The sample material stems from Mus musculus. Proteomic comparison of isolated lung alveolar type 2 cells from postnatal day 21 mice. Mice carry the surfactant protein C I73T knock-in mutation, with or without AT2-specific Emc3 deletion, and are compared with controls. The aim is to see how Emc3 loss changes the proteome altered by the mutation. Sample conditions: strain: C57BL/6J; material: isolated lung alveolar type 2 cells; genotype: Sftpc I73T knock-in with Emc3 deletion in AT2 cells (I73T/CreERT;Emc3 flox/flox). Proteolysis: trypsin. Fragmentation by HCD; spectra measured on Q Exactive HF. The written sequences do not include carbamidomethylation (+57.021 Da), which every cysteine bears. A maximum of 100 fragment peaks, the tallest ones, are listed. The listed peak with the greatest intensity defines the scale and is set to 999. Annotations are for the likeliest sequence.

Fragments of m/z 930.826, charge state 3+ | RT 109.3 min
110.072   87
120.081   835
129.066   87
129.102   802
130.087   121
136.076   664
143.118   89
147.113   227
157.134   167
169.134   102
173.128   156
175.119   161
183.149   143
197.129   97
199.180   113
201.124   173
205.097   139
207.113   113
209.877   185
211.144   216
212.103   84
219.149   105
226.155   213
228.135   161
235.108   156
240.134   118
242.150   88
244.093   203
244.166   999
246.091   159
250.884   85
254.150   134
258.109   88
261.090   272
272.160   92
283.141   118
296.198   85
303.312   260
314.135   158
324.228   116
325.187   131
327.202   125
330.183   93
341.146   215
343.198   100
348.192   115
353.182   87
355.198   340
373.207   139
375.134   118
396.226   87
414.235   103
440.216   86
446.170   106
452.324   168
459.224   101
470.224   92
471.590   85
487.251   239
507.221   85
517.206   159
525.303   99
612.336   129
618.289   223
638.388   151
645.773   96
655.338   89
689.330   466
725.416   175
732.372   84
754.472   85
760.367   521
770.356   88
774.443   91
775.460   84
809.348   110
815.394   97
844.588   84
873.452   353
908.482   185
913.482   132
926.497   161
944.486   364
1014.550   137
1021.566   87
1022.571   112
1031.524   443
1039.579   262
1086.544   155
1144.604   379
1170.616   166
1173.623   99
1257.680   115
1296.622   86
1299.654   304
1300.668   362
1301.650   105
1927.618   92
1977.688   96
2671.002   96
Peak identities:
y1: 147.113
y2: 244.166
y3: 373.207
y4: 487.251
y5: 618.289
y6: 689.330
y7: 760.367
y8: 873.452
y9: 944.486
y10: 1031.524
y11: 1144.604
y12: 1257.680
b6: 612.336
b7: 725.416
b10: 926.497
b11: 1039.579
b12: 1170.616
b13: 1299.654
y1-H2O: 129.102
y1-NH3: 130.087
y2-H2O: 226.155
y3-H2O: 355.198
y4-NH3: 470.224
b10-H2O: 908.482
b11-H2O: 1021.566
int SL-CO: 173.128
int PL-CO: 183.149
int SL: 201.124
int YA-CO: 207.113
int PL: 211.144
int LGG: 228.135
int YA: 235.108
int NE: 244.093
int MN: 246.091
int LSA-H2O: 254.150
int ME: 261.090
int LSA: 272.160
int PLL: 324.228
int AIAA: 327.202
int NEP: 341.146
int SAIA: 343.198
int YAI: 348.192
int MNE: 375.134
int AMNE: 446.170
int KPLL: 452.324
int PLLGGS: 525.303
Imm-Y: 136.076
b11-H2O 13C: 1022.571
b13 13C: 1300.668
Rank 1: SGEKPLLGGSLMEYAILSAIAAMNEPK 99%
Mods: none
Formula: C123H204N30O39S2
Calculated mass: 2789.4343 Da
Intensity explained: 65%
Precursor neutral mass: 2789.456 Da